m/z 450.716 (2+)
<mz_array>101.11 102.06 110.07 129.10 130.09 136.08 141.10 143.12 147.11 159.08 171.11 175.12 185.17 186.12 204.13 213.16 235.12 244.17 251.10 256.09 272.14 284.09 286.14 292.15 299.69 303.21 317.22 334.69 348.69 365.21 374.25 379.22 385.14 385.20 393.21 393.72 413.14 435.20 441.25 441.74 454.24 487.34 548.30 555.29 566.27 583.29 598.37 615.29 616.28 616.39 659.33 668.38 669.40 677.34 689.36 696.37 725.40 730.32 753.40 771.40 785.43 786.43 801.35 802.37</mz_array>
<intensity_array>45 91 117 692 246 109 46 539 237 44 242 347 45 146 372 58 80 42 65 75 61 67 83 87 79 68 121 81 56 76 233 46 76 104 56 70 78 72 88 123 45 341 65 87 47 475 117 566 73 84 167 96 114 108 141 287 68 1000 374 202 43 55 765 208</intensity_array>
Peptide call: VADYYNR, probability 80%
Precursor neutral mass: 899.417 Da
Labelled peaks: immonium Y at 136.08 | a2 at 143.12 | b2 at 171.11 | y1 at 175.12 | y2-NH3 at 272.14 | b3 at 286.14 | y3-NH3 at 435.20 | y4 at 615.29 | y5 at 730.32 | y6 at 801.35

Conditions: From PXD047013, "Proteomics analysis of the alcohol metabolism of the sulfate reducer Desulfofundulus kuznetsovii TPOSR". Species of origin: Desulfofundulus sp. TPOSR. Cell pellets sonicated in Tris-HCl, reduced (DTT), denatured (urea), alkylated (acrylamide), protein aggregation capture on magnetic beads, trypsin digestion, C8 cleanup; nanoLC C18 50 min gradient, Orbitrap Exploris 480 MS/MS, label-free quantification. Protease used: trypsin. Fragmentation by HCD; spectra measured on Orbitrap Exploris 480.